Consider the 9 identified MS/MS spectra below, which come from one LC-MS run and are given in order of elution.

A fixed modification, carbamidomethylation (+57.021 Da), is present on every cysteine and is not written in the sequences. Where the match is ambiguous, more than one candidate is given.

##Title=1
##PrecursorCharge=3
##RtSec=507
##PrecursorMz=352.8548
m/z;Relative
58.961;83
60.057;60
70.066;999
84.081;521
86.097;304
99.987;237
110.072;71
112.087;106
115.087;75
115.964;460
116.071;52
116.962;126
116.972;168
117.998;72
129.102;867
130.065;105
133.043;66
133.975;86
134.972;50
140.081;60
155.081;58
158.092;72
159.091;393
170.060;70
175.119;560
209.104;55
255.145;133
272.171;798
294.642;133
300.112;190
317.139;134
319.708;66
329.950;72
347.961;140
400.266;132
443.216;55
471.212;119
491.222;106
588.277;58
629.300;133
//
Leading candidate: CRPGWKPR (confidence 0.99)
Mods: only the fixed ones | Molecular formula: C46H73N17O10S | Cleavages seen: 5 of 7 | Observed mass: 1055.543 Da
What each peak is:
imm. P 70.066
imm. K-NH3 84.081
imm. R-NH3 112.087
a1 133.043
int(PG) 155.081
y1-NH3 158.092
imm. W 159.091
y1 175.119
y2-NH3 255.145
y2 272.171
b2-NH3 300.112
b2 317.139
y3 400.266
a4 443.216
b4 471.212

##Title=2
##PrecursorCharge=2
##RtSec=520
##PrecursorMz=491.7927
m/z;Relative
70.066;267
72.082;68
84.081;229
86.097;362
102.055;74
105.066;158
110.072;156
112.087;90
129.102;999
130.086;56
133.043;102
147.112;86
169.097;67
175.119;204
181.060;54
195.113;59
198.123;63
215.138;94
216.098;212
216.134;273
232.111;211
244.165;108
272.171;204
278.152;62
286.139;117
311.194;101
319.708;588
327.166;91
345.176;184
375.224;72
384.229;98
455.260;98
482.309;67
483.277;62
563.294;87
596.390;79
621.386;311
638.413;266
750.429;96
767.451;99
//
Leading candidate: GLSSRIPPR (confidence 0.90)
Mods: none | Molecular formula: C42H75N15O12 | Cleavages seen: 4 of 8 | Source protein: Protein PRRC2B (PRRC2B, Q5JSZ5) | Observed mass: 981.571 Da
What each peak is:
imm. P 70.066
imm. L/I 86.097
imm. R-NH3 112.087
y1 175.119
int(PP) 195.113
y2 272.171
y5-NH3++ 311.194
y5++ 319.708
b4-H2O 327.166
b4 345.176
y4 482.309
prec-NH3++ 483.277
y5-NH3 621.386
y5 638.413

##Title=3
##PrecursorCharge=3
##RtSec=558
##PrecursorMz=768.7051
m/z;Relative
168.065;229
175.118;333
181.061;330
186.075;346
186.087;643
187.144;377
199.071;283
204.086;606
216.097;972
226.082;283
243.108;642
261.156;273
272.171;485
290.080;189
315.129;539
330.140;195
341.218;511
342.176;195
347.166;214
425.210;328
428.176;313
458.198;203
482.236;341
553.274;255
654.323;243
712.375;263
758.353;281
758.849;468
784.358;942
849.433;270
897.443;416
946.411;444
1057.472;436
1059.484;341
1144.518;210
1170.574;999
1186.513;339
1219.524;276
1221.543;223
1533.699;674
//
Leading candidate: SQNQVTIPSQDQEHGHKENK (confidence 0.90)
Mods: none | Molecular formula: C94H150N32O36 | Cleavages seen: 7 of 19 | Source protein: Semenogelin-2 (SEMG2, Q02383) | Observed mass: 2303.093 Da
What each peak is:
b2-NH3 199.071
b2 216.097
y2 261.156
b3 330.140
int(NQV) 342.176
int(PSQD) 428.176
b4 458.198
y6 712.375
y13-H2O++ 758.353
y13-NH3++ 758.849
y7 849.433
y13 1533.699

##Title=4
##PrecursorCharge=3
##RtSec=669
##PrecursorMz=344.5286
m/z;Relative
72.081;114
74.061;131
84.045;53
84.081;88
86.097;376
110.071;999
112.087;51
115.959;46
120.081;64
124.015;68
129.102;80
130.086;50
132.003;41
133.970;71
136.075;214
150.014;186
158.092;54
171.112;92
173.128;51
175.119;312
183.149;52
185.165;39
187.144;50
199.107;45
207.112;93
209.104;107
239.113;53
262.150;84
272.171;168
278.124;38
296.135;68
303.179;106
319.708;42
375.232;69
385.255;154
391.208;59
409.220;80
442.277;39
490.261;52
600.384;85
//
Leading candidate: HASLHTPLR (confidence 0.98)
Mods: none | Molecular formula: C45H74N16O12 | Cleavages seen: 5 of 8 | Source protein: Natural cytotoxicity triggering receptor 3 ligand 1 (NCR3LG1, Q68D85) | Observed mass: 1030.564 Da
What each peak is:
imm. T 74.061
imm. L/I 86.097
imm. H 110.071
imm. R-NH3 112.087
y1-NH3 158.092
int(TP-CO) 171.112
y1 175.119
int(TP) 199.107
b2 209.104
int(HT) 239.113
b3-H2O 278.124
b3 296.135
y5-H2O++ 303.179
y3 385.255
b4-H2O 391.208
b4 409.220

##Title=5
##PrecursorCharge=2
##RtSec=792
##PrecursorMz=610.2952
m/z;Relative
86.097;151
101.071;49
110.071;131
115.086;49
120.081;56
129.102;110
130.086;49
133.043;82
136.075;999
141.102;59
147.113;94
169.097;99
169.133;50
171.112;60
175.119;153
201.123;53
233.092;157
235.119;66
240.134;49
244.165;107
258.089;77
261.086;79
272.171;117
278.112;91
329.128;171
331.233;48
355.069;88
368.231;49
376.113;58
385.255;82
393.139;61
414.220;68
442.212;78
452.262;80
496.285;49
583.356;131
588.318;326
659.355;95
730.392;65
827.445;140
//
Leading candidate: YNDPAAPCALK (confidence 0.99)
Mods: only the fixed ones | Molecular formula: C53H82N14O17S | Cleavages seen: 7 of 10 | Source protein: ADAMTS-like protein 3 (ADAMTSL3, P82987) | Observed mass: 1218.576 Da
What each peak is:
imm. L/I 86.097
y1-H2O 129.102
y1-NH3 130.086
imm. C(cam) 133.043
imm. Y 136.075
int(PA-CO) 141.102
y1 147.113
int(PA) 169.097
int(PAA) 240.134
int(PC) 258.089
b2-NH3 261.086
b2 278.112
int(APC) 329.128
y3 331.233
b3-NH3 376.113
b3 393.139
y8++ 414.220
int(PCAL) 442.212
y5 588.318
y6 659.355
y7 730.392
y8 827.445

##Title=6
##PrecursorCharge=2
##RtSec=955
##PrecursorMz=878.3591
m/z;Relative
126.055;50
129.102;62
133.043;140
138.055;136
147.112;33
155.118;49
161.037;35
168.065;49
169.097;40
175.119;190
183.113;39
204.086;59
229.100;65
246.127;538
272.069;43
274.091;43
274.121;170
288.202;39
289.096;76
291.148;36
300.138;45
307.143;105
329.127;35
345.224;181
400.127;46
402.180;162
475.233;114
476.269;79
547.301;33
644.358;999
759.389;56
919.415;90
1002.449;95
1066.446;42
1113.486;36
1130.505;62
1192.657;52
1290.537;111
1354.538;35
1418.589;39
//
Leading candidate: CLQCQM(ox)CDPAMGLR (confidence 0.99)
Mods: oxidation on M6 | Molecular formula: C67H114N22O23S5 | Cleavages seen: 10 of 13 | Source protein: Tumor necrosis factor receptor superfamily member 14 (TNFRSF14, Q92956) | Observed mass: 1754.704 Da
What each peak is:
a1 133.043
int(PA) 169.097
y1 175.119
a2 246.127
b2 274.121
y2 288.202
int(QC) 289.096
int(PAM) 300.138
y3 345.224
b3 402.180
y4 476.269
y5 547.301
y6 644.358
y8 919.415
y9-CH4SO 1002.449
y9 1066.446
y10-CH4SO 1130.505
y11-CH4SO 1290.537
y11 1354.538
y12-CH4SO 1418.589

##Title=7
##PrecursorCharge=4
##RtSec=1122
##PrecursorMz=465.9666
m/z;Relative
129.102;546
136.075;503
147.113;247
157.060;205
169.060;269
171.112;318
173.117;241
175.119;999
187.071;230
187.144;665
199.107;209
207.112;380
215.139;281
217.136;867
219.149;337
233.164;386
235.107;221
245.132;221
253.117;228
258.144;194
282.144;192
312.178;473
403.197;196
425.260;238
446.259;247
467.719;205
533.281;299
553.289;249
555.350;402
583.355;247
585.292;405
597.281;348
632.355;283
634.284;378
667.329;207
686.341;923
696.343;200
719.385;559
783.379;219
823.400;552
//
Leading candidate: EGFFLSDNQHTCIHR (confidence 0.99)
Mods: only the fixed ones | Molecular formula: C80H117N25O25S | Cleavages seen: 8 of 14 | Source protein: Signal peptide, CUB and EGF-like domain-containing protein 2 (SCUBE2, Q9NQ36) | Observed mass: 1859.837 Da
What each peak is:
b2-H2O 169.060
y1 175.119
b2 187.071
y2 312.178
y6-H2O++ 403.197
y3 425.260
y7-NH3++ 467.719
y4 585.292
y10++ 634.284
y5 686.341
y6 823.400

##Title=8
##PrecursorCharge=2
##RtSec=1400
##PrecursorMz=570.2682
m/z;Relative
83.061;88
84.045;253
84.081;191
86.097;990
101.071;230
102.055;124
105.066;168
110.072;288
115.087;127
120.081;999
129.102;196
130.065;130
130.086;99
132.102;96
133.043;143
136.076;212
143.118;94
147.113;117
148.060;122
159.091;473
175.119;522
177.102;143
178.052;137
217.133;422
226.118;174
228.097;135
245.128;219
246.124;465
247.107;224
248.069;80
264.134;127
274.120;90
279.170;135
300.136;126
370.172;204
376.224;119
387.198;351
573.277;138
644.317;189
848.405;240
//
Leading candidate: QYGFAWPDR (confidence 0.99)
Mods: none | Molecular formula: C54H70N14O14 | Cleavages seen: 5 of 8 | Source protein: Frizzled-8 (FZD8, Q9H461) | Observed mass: 1138.522 Da
What each peak is:
imm. Q-NH3 84.045
a1 101.071
imm. F 120.081
imm. Y 136.076
imm. W 159.091
y1 175.119
a2 264.134
b2-H2O 274.120
y3-NH3 370.172
y3 387.198
y4 573.277
y5 644.317
y7 848.405

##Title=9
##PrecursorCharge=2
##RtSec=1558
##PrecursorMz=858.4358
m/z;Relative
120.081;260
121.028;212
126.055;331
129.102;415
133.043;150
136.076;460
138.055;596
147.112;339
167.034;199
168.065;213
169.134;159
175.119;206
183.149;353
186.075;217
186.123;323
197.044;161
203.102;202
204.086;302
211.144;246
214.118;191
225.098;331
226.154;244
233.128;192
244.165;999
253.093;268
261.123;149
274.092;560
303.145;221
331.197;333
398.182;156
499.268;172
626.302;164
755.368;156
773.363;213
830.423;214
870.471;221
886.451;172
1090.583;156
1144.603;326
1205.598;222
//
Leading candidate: LPYHDFILEDAASPK (confidence 0.99)
Mods: none | Molecular formula: C80H118N18O24 | Cleavages seen: 8 of 14 | Source protein: TGF-beta receptor type-2 (TGFBR2, P37173) | Observed mass: 1714.857 Da
What each peak is:
imm. F 120.081
y1-H2O 129.102
imm. Y 136.076
y1 147.112
a2 183.149
b2 211.144
y2-H2O 226.154
y2 244.165
y3 331.197
int(PYH) 398.182
b5 626.302
b6 773.363
y8 830.423
b7 886.451
y10 1090.583
y11 1205.598

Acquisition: The sample material stems from Homo sapiens. Digested with trypsin. Instrument = Q Exactive; fragmentation = HCD.